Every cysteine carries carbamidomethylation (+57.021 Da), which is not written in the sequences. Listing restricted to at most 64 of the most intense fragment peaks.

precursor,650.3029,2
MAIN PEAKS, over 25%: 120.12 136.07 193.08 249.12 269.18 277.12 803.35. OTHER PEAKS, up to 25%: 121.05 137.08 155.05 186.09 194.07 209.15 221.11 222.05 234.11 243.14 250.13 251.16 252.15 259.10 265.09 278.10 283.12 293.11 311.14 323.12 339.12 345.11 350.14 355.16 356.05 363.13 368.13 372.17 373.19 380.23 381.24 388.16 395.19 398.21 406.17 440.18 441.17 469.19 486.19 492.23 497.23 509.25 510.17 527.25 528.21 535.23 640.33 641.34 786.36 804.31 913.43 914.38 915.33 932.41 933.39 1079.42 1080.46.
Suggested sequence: GYFEYIEENK(+8) - 0.99
Molecular formula: C54[13C]6H82N10[15N]2O20 | Calculated monoisotopic mass: 1298.5910 Da | Precursor mass error: +0.2 ppm | Explained intensity: 67% | Bonds covered: 8 of 9 | Protein's organism: Homo sapiens
Assigned peaks:
120.12 imm. F
136.07 imm. Y
155.05 y1
193.08 a2
221.11 b2
252.15 y2-NH3
269.18 y2
350.14 b3-H2O
368.13 b3
380.23 y3-H2O
398.21 y3
469.19 a4
497.23 b4
509.25 y4-H2O
527.25 y4
528.21 y4 isotope
640.33 y5
786.36 y6-NH3
803.35 y6
804.31 y6 isotope
914.38 y7-H2O
932.41 y7
933.39 y7 isotope
1079.42 y8
1080.46 y8 isotope

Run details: The sample under study is from Homo sapiens. Spectrometer: Orbitrap Fusion. Fragment masses are of low resolution, good to about 0.5 m/z.